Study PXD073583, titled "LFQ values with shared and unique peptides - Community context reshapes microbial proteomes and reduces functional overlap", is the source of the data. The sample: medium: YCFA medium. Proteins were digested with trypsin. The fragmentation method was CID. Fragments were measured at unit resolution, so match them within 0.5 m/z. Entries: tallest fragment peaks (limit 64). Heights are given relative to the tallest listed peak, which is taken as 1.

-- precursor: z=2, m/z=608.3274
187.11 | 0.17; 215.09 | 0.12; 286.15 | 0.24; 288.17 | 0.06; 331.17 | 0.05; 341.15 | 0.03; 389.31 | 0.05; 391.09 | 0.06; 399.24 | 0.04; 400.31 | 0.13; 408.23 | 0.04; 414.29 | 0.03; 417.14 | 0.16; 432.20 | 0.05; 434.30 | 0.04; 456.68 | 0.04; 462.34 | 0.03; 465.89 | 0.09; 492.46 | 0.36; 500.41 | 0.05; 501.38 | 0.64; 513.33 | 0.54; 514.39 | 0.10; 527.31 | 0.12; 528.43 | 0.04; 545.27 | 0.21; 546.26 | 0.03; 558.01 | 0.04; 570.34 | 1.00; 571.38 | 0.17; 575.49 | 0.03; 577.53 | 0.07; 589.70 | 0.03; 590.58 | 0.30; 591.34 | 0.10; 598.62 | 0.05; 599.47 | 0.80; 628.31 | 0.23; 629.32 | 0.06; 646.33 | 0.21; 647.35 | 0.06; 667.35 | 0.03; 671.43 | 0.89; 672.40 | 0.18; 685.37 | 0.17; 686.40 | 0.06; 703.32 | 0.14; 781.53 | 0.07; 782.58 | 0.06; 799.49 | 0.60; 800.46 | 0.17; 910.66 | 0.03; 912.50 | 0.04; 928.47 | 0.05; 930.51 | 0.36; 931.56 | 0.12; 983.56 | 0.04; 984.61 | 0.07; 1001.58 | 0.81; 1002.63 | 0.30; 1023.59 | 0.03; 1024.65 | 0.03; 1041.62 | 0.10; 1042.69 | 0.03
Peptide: TIAMQTGPQIR
Match probability: 99%
Molecular formula: C51H90N16O16S
Calculated monoisotopic mass: 1214.6441 Da
Error: -3.2 ppm
Intensity explained: 86%
Backbone bonds with an ion: 9 of 10
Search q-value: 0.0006
Protein: Uncharacterized conserved protein YaaN involved in tellurite resistance (SAMN02745229_02829, A0A1M5ZYL4)
Taxon: Butyrivibrio fibrisolvens
Order not shown by the fragments: P8-Q9
Assigned peaks: y5 (570.34), y6 (671.43), y9 (1001.58), p-H2O 2+ (599.47), y9 2+ (501.38), y7 (799.49), y4 (513.33), y9-H2O 2+ (492.46), y8 (930.51), y9 isotope (1002.63), b3 (286.15), b6-H2O (628.31), b5 (545.27), b6 (646.33), y6 isotope (672.40), y5 isotope (571.38), b7-H2O (685.37), a2 (187.11), b4 (417.14), b7 (703.32), y7 2+ (400.31), b2 (215.09), b5-H2O (527.31), y8 isotope (931.56), b10 (1041.62), y4 isotope (514.39), y8 2+ (465.89), y7-H2O (781.53), y2 (288.17), b6 isotope (647.35), b9 (928.47), a4 (389.31), b5-H2O isotope (528.43), y8-H2O (912.50), y9-H2O (983.56), y10 2+ (558.01), b5 isotope (546.26), b10-H2O (1023.59), b10 isotope (1042.69)